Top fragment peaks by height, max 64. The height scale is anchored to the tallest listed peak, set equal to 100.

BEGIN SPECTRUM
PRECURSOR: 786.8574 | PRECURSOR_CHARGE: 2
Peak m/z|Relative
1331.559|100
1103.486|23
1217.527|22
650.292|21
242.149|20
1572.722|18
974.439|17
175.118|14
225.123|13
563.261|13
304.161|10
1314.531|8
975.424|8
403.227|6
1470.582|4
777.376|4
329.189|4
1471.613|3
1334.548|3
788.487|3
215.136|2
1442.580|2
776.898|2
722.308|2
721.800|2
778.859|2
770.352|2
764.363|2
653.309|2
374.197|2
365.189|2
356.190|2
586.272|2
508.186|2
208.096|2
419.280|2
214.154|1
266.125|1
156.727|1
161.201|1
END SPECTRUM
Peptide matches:
- LQNNEN[Ammonia-loss]NISC[Carbamidomethyl]VER 35%
- LQNNENN[Ammonia-loss]ISC[Carbamidomethyl]VER 35%
The doubt is over which residue is modified.
Neutral mass: 1571.700 Da
Ions assigned (top candidate): 1331.559 (y11+); 1103.486 (y9+); 1217.527 (y10+); 650.292 (y5+); 242.149 (b2+); 974.439 (y8+); 175.118 (y1+); 225.123 (b2-NH3+); 563.261 (y4+); 304.161 (y2+); 1314.531 (y11-NH3+); 403.227 (y3+); 1442.580 (y12-NH3+); 722.308 (y12-NH3++ iso1); 721.800 (y12-NH3++); 356.190 (b3+); 214.154 (a2+)

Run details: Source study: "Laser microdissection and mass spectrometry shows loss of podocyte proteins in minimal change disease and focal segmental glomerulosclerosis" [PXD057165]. Sampled organism(s): Homo sapiens. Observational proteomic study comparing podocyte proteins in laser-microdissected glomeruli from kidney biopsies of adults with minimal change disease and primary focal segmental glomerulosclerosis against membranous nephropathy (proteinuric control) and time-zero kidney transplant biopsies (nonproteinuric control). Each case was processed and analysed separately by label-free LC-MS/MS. Recorded for this sample: material: kidney glomeruli (laser-microdissected, FFPE biopsy); clinical group: membranous nephropathy. Enzyme used for proteolysis: trypsin. Acquisition was done on Q Exactive.